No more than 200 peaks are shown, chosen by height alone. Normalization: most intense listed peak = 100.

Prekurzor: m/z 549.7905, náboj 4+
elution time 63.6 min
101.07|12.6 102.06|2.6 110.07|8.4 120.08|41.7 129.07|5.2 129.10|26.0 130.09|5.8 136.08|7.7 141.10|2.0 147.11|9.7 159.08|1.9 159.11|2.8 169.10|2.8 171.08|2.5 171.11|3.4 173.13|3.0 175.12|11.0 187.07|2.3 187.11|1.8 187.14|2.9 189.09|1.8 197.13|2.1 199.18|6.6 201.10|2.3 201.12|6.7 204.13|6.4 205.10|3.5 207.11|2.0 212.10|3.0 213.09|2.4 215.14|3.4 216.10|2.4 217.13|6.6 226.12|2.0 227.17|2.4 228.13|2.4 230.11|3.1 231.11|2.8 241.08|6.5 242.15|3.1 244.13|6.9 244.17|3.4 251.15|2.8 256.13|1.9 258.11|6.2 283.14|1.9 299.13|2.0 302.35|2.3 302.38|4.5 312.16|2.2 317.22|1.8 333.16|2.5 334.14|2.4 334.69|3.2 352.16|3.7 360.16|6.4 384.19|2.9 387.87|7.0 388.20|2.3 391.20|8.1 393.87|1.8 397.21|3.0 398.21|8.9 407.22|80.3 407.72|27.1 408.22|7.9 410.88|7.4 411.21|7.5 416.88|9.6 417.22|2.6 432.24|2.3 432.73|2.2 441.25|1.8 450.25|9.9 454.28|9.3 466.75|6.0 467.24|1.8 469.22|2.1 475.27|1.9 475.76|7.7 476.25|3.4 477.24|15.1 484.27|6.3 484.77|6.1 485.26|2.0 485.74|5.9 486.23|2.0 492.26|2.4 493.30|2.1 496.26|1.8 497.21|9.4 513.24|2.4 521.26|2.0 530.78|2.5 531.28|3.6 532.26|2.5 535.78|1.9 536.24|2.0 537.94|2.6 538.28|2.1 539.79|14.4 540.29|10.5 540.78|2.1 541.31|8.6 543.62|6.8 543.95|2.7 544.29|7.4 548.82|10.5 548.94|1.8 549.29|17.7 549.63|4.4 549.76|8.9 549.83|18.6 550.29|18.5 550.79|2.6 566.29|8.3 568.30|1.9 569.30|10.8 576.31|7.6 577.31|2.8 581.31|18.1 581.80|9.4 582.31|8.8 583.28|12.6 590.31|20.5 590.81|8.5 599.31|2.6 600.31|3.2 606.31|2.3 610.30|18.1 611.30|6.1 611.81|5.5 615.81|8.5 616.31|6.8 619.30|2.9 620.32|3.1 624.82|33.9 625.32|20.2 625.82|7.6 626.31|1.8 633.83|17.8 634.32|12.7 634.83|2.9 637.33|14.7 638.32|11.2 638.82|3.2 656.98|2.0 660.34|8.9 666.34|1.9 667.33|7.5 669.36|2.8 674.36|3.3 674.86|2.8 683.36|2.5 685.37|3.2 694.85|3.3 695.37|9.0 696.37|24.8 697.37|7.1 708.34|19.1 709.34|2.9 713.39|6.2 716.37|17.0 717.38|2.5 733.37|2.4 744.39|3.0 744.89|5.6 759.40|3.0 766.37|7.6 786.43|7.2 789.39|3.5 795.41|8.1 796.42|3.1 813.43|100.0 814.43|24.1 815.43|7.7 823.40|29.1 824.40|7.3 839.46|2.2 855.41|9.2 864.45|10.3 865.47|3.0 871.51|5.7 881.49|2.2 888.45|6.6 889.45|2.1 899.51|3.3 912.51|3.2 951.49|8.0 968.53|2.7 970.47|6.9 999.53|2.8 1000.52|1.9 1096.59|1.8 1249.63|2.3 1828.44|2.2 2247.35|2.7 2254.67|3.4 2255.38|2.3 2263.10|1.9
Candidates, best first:
  QEVSRIPASQTSVPFDHLGK (very strong)
PTMs: none | Molecular formula: C96H154N28O31 | Monoisotopic mass: 2195.1335 Da | Intensity explained: 49% | Backbone bonds with an ion: 13 of 19 | Species: Homo sapiens | Measured neutral mass: 2195.133 Da | Order not fixed by the main ion series: Q1-E2, V3-R5, P7-A8, S9-T11
Identified fragments: 813.43 y7, 407.22 y7++, 120.08 imm(F), 407.72 y7++ 13C, 129.10 y1-H2O, 696.37 b6-NH3, 814.43 y7 13C, 590.31 b11-H2O++, 610.30 internal-PFDHL, 633.83 b12-H2O++, 716.37 y6, 539.79 b10-H2O++, 634.32 b12-H2O++ 13C, 101.07 a1, 583.28 b5-NH3, 569.30 y5, 540.29 b10-H2O++ 13C, 864.45 b8-NH3, 147.11 y1, 497.21 internal-PFDH, 454.28 y4, 398.21 y7-H2O++, 590.81 b11-H2O++ 13C, 110.07 imm(H), 795.41 y7-H2O, 951.49 b9-NH3, 408.22 y7++ 13C2, 475.76 b9-H2O++, 697.37 b6-NH3 13C, 241.08 b2-NH3, 360.16 internal-PFD, 204.13 y2, 713.39 b6, 258.11 b2, 611.30 internal-PFDHL 13C, 130.09 y1-NH3, 476.25 b9-NH3++, 171.11 internal-LG, 600.31 b5, 912.51 y8, 796.42 y7-H2O 13C, 230.11 a2, 397.21 b7-NH3++, 384.19 internal-PASQ, 634.83 b12-H2O++ 13C2, 159.11 y3++, 999.53 y9, 169.10 internal-PA, 251.15 internal-HL, 102.06 imm(E), 599.31 b11++, 717.38 y6 13C, 171.08 internal-TS-H2O, 683.36 b13-H2O++, 733.37 y14-H2O++, 513.24 internal-FDHL, 216.10 internal-SQ, 606.31 y11-NH3++, 432.24 b8-H2O++, 432.73 b8-NH3++, 881.49 b8, 197.13 internal-VP, 141.10 internal-PA-CO, 159.08 internal-AS, 317.22 y3, 441.25 b8++, 187.11 y2-NH3, 189.09 internal-TS

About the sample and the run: Sampled organism(s): Homo sapiens. Sample conditions: material: cultured breast cancer cells. Digest: trypsin. Fragmentation | HCD.